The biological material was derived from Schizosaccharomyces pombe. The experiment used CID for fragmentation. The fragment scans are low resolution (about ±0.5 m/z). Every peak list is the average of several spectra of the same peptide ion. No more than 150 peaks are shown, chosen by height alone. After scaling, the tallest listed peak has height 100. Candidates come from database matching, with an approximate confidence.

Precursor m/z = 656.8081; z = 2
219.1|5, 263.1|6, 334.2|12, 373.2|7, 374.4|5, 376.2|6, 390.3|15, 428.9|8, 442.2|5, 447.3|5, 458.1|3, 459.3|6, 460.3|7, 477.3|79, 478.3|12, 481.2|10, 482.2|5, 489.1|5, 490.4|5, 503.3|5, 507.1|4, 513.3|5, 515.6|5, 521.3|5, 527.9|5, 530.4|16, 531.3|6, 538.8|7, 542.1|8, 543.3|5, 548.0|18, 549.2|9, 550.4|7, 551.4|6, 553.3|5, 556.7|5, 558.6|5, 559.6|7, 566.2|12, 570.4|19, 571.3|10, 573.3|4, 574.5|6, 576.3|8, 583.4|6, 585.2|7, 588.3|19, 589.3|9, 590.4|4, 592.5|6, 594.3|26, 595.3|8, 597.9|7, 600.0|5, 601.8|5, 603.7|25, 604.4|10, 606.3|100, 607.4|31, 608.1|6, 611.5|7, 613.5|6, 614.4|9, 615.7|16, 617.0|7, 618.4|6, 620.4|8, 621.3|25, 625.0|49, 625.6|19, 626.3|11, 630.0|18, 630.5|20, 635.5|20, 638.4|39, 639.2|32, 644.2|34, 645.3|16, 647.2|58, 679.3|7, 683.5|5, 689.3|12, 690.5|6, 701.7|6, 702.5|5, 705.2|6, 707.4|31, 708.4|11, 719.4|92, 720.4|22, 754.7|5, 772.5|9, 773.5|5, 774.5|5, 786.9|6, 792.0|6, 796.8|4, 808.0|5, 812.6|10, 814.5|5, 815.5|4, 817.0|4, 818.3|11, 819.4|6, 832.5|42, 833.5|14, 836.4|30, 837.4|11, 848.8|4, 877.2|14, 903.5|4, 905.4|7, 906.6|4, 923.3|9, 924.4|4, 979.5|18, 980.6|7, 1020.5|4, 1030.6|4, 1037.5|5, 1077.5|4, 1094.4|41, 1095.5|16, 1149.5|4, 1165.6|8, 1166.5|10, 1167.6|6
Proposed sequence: FADM[Oxidation]LLESNEK
Confidence in the match: secure, 99%
Not ruled out: none
Modifications: oxidation on M4 | Molecular formula: C56H89N13O21S | Theoretical neutral mass: 1311.6017 Da | Explained intensity: 47% | Bonds covered: 10 of 10 | From protein: Adenosine kinase (ado1, P78825) | Protein's organism: Schizosaccharomyces pombe | Residues the ladder does not order: none
Marked peaks: 390.3 y3; 477.3 y4; 606.3 y5; 719.4 y6; 832.5 y7; 979.5 y8; 1094.4 y9; 548.0 y9^2; 1165.6 y10; 219.1 b2; 334.2 b3; 481.2 b4; 594.3 b5; 707.4 b6; 836.4 b7; 1037.5 b9; 1166.5 b10; 373.2 y3-17; 459.3 y4-18; 588.3 y5-18; 814.5 y7-18; 1077.5 y9-17; 576.3 b5-18; 689.3 b6-18; 905.4 b8-18; 1020.5 b9-17; 1149.5 b10-17; 478.3 y4+i; 595.3 b5+i; 607.4 y5+i; 708.4 b6+i; 720.4 y6+i; 833.5 y7+i; 837.4 b7+i; 906.6 b8-18+i; 980.6 y8+i; 1095.5 y9+i; 1167.6 b10+i